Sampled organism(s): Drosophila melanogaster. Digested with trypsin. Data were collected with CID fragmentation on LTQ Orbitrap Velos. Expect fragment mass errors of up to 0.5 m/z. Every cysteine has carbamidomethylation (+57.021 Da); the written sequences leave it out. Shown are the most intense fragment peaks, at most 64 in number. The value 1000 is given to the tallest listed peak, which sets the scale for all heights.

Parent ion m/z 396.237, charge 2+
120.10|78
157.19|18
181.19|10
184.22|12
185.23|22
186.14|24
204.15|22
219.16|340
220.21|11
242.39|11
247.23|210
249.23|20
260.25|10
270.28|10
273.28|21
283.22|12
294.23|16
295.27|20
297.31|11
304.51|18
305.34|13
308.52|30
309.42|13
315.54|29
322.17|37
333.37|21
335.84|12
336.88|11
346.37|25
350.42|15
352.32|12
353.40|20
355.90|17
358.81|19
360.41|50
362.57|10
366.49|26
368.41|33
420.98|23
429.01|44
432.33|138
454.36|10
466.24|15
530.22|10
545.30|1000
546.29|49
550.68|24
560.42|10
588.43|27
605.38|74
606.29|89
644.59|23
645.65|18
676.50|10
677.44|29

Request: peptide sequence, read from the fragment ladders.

For the precursor at m/z 396.237 in charge state 2+, the neutral mass is 790.459 Da.

y-ion ladder, read starting at the C-terminus, from H2O plus a proton (19.018):
y2 204.15: +185.13 = a gap, perhaps A + N, or G + K/Q
y3 333.37: +129.22 = E
y4 432.33: +98.96 = V
y5 545.30: +112.97 = L/I
y6 644.59: +99.29 = V
MH+ minus the last y ion: 146.88 = F

Reading from the N-terminal end, the b series starts at a proton (1.007):
b2 247.23: +246.22 = a gap, perhaps D + M, or F + V, or M(+15.99) + V
b3 360.41: +113.18 = L/I
b5 588.43: +228.02 = a gap, perhaps D + L/I, or E + V, or M + P, or N + N
Between the last b ion and the whole peptide (MH+ - H2O): 185.03 = a gap, perhaps A + N, or G + K/Q

That gives FVLVE(185.13 Da); these steps do not settle the rest. L stands for leucine or isoleucine, which have the same mass.

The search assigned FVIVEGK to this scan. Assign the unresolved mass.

185.13 Da is GK, whose residues add up to 185.116.
The peptide's calculated mass is 790.459 Da.

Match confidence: high
Interpreted peaks: 186.14 = y2-H2O, 204.15 = y2, 219.16 = a2, 247.23 = b2, 273.28 = y5++, 333.37 = y3, 360.41 = b3, 432.33 = y4, 545.30 = y5, 546.29 = y5 13C, 588.43 = b5, 644.59 = y6